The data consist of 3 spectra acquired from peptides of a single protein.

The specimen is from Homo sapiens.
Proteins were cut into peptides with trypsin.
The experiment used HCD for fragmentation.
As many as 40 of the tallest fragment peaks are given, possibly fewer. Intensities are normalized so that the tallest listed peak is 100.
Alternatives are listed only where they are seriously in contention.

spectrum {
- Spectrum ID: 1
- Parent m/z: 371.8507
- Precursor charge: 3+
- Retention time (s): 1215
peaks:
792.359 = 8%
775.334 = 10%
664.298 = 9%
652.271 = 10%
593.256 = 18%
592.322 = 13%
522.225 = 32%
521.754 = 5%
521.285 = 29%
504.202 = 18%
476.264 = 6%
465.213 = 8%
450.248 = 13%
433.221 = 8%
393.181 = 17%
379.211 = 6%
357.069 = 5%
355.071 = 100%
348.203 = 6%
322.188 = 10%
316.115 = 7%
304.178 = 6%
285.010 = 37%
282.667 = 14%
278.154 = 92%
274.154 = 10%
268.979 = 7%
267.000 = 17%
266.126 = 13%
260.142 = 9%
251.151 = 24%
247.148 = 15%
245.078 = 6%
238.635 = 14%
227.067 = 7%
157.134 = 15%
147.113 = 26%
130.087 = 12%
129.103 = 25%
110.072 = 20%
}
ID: ALHQAAEDMK, 99%
Fragment assignments: 110.07 H immonium, 129.10 y1-H2O, 130.09 y1-NH3, 147.11 y1, 157.13 a2, 227.07 internal ED-H2O, 245.08 internal ED, 251.15 internal LH, 260.14 y2-H2O, 266.13 internal HQ, 278.15 y2, 304.18 b3-H2O, 316.12 internal AED, 322.19 b3, 379.21 internal LHQ, 393.18 y3, 433.22 b4-NH3, 450.25 b4, 465.21 y8²⁺, 521.29 b5, 521.75 y9²⁺, 522.23 y4, 592.32 b6, 593.26 y5, 664.30 y6, 775.33 y7-NH3, 792.36 y7

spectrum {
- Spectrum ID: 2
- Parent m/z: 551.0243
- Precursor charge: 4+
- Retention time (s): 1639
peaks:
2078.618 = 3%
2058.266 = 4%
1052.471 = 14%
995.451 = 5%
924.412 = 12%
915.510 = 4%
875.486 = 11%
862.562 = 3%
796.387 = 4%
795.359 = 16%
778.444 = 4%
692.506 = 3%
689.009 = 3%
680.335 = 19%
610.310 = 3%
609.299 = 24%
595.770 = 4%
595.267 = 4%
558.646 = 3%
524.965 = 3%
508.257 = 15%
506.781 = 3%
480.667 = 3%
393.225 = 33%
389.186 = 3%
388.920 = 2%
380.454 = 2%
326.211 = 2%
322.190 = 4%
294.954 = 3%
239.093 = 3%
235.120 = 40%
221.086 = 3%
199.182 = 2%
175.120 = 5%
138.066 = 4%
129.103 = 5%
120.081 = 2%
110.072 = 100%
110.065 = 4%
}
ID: HPGGSRLIGHHGAEDATDAFR, 99%
Fragment assignments: 110.07 H immonium, 120.08 F immonium, 175.12 y1, 235.12 b2, 322.19 y2, 389.19 y7-H2O²⁺, 393.23 y3, 506.78 b10²⁺, 508.26 y4, 595.27 y11²⁺, 595.77 y11²⁺ isotope, 609.30 y5, 680.34 y6, 795.36 y7, 796.39 y15-H2O²⁺, 875.49 b9, 924.41 y8, 995.45 y9, 1052.47 y10

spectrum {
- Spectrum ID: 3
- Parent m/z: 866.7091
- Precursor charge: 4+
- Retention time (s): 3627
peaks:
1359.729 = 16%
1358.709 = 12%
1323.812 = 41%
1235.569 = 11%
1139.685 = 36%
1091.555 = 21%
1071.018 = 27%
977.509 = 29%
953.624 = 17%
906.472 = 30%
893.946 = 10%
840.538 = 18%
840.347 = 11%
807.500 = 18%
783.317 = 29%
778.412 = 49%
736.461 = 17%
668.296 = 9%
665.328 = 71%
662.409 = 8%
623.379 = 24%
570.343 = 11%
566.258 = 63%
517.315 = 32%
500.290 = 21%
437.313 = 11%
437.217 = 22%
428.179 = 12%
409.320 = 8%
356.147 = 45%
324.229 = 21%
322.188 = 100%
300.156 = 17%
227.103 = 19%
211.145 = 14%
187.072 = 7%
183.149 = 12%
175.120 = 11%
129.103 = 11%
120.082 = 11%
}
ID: KFLQPLLIGELAPEEPSQDGPLNAQLVEDFR, 99%
Fragment assignments: 120.08 F immonium, 175.12 y1, 183.15 internal PL-CO, 187.07 internal GE, 211.15 internal PL, 227.10 internal PE, 300.16 internal IGE, 322.19 y2, 324.23 internal PLL, 356.15 internal PEE, 428.18 internal PSQD, 437.22 y3, 437.31 internal PLLI, 500.29 b4-NH3, 517.32 b4, 566.26 y4, 570.34 b10²⁺, 623.38 internal PLLIGE, 662.41 b12²⁺, 665.33 y5, 668.30 internal PEEPSQ, 778.41 y6, 840.54 b7, 906.47 y7, 953.62 b8, 977.51 y8, 1071.02 y19²⁺, 1091.56 y9, 1139.69 b10, 1323.81 b12, 1358.71 y12

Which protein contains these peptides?
Fatty acid desaturase 3 (FADS3, Q9Y5Q0).

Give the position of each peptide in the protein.
HPGGSRLIGHHGAEDATDAFR (55-75), KFLQPLLIGELAPEEPSQDGPLNAQLVEDFR (86-116), ALHQAAEDMK (117-126).

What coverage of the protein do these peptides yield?
In residues: 62 of 445, or 14%.